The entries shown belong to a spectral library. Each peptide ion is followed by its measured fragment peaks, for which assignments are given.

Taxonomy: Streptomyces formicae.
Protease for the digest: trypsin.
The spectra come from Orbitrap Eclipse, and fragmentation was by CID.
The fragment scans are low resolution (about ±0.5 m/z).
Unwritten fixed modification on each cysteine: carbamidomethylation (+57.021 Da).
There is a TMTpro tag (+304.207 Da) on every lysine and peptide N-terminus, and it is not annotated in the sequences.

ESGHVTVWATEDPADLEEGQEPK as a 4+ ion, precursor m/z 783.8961
290.20 ... 526
452.26 ... 217
548.37 ... 5224 y2
549.17 ... 402 y2 iso1
549.57 ... 365
568.90 ... 258
584.41 ... 640
600.85 ... 276
608.20 ... 370
636.20 ... 588
636.50 ... 594
644.24 ... 274
663.52 ... 233
663.92 ... 618
664.29 ... 768
677.47 ... 239 y3
687.86 ... 485
688.22 ... 451
711.38 ... 618
711.88 ... 524
715.46 ... 265 b4
723.58 ... 218
734.68 ... 210
735.05 ... 875
735.38 ... 543
742.79 ... 213
751.30 ... 799
751.79 ... 511
752.24 ... 259
766.44 ... 775
808.76 ... 213
809.20 ... 1114 b12 2+
809.80 ... 370
824.44 ... 355
856.49 ... 677
862.75 ... 9999 y5
863.52 ... 359
876.06 ... 1185
876.59 ... 568
893.27 ... 356
893.92 ... 344
911.57 ... 272
950.26 ... 236
950.89 ... 399
969.37 ... 270
995.59 ... 1872
996.04 ... 996
1006.84 ... 261
1007.53 ... 373
1066.57 ... 590
1067.14 ... 437
1071.43 ... 513
1072.03 ... 927
1072.62 ... 412
1084.27 ... 311
1095.56 ... 261
1136.78 ... 239
1164.64 ... 230 b19 2+
1165.04 ... 258
1165.58 ... 261
1229.03 ... 591
1293.10 ... 231 b21 2+
1409.81 ... 231
1412.69 ... 272
Posterior probability: 99%

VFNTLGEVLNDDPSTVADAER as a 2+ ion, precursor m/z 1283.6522
375.15 ... 307 y3
376.17 ... 235
404.30 ... 407 b1
551.40 ... 359 b2
561.23 ... 253 y5
665.34 ... 430 b3
666.37 ... 162 b3 iso1
722.42 ... 170
748.43 ... 176 b4-H2O
766.46 ... 575 b4
767.52 ... 203 b4 iso1
879.51 ... 866 b5
880.51 ... 589 b5 iso1
927.49 ... 519 y9-H2O
928.48 ... 427
936.60 ... 371 b6
937.57 ... 241 b6 iso1
945.08 ... 285
945.50 ... 9999 y9
946.50 ... 7607 y9 iso1
947.51 ... 788
1038.60 ... 162
1042.50 ... 184 y10-H2O
1060.52 ... 1764 y10
1061.47 ... 1755
1065.63 ... 1461 b7
1066.61 ... 934 b7 iso1
1164.67 ... 1568 b8
1165.69 ... 1610
1166.40 ... 233
1175.56 ... 407 y11
1176.54 ... 368 y11 iso1
1210.65 ... 153
1261.61 ... 177
1262.15 ... 389
1266.43 ... 655
1391.80 ... 425 b10
1392.76 ... 388 b10 iso1
1402.68 ... 949 y13
1403.68 ... 1029 y13 iso1
1404.68 ... 155
1489.83 ... 185 b11-NH3
1501.67 ... 516 y14
1502.75 ... 882
1506.84 ... 1716 b11
1507.84 ... 2303
1508.86 ... 354
1603.93 ... 289 b12-H2O
1604.87 ... 706 b12-NH3
1605.85 ... 706 b12-NH3 iso1
1606.29 ... 173
1621.86 ... 4926 b12
1622.87 ... 8217
1623.81 ... 1211
1624.41 ... 212
1631.74 ... 351
1687.77 ... 737 y16
1688.76 ... 1505
1689.74 ... 204
1800.82 ... 230 y17
1801.86 ... 374
1802.80 ... 208
1902.88 ... 433
1989.02 ... 239 b16-NH3
Posterior probability: 99%

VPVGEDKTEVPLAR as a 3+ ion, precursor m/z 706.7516
305.12 ... 812
376.24 ... 1286 a1
404.24 ... 4829 b1
405.30 ... 983 b1 iso1
418.25 ... 716
456.27 ... 718 y4
457.28 ... 658
555.31 ... 1398 y5
600.45 ... 729 b3
609.38 ... 2409 y8 2+
609.90 ... 1935
610.34 ... 1099
649.36 ... 1317
653.28 ... 741
658.63 ... 605
666.84 ... 500 y9 2+
667.20 ... 690
667.56 ... 948 b7 2+
668.15 ... 479
676.77 ... 460
679.18 ... 431
686.17 ... 604
689.33 ... 1088
690.32 ... 840
692.43 ... 1268
697.98 ... 541
721.85 ... 467
722.34 ... 489
735.85 ... 653
760.38 ... 768
782.38 ... 715
782.92 ... 2113 b9 2+
783.51 ... 531
786.41 ... 582 b5
831.95 ... 824
832.46 ... 2702 b10 2+
832.99 ... 639
857.91 ... 2717
858.45 ... 9999 y13 2+
859.05 ... 4392
875.44 ... 491
901.48 ... 1376 b6
902.55 ... 933 b6 iso1
908.20 ... 643
937.39 ... 532
944.48 ... 536
945.54 ... 1053
945.92 ... 627
971.49 ... 554
972.51 ... 757
973.00 ... 801 b13 2+
979.44 ... 2091
980.02 ... 5439
980.52 ... 4394
980.99 ... 5053
981.53 ... 8217
982.01 ... 3859
982.49 ... 5273
983.07 ... 4704
995.01 ... 692
995.53 ... 974
1256.61 ... 621
1257.67 ... 639
1258.59 ... 530
Posterior probability: 99%

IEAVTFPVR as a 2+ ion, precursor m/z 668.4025
305.18 ... 1017
340.65 ... 593
345.17 ... 552
354.16 ... 1193 y3-NH3
354.65 ... 1034
371.22 ... 676 y3
390.30 ... 1176 a1
400.74 ... 438
418.28 ... 2878 b1
451.28 ... 3095
452.28 ... 561
512.22 ... 453
518.26 ... 565 y4
547.32 ... 2663 b2
548.38 ... 532 b2 iso1
614.36 ... 506
618.39 ... 1100 b3
619.33 ... 1044 y5
633.39 ... 5385
633.81 ... 1378
637.74 ... 5122
642.25 ... 6635
643.62 ... 828
644.15 ... 593
646.42 ... 1791
647.01 ... 511
647.52 ... 435
650.42 ... 594
652.38 ... 998
659.38 ... 1656 precursor-H2O 2+
699.61 ... 801
700.00 ... 1561
705.97 ... 536
717.47 ... 1120 b4
718.43 ... 569
789.47 ... 2164 y7
790.43 ... 431 y7 iso1
800.55 ... 582 b5-H2O
818.56 ... 1700 b5
914.38 ... 460
918.53 ... 5507 y8
919.53 ... 915 y8 iso1
920.36 ... 637
920.86 ... 510
929.45 ... 959
929.86 ... 570
947.54 ... 1904 b6-H2O
964.97 ... 849
965.56 ... 3200 b6
991.58 ... 649
1031.58 ... 480
1106.70 ... 1910
1161.70 ... 1950 b8
1162.62 ... 494 b8 iso1
1174.67 ... 1988
1175.66 ... 5043
1176.63 ... 2348
1177.64 ... 2563
1178.67 ... 4514
1179.69 ... 5727
1180.68 ... 9999
1181.65 ... 4101
1207.65 ... 511
1208.67 ... 551
Posterior probability: 99%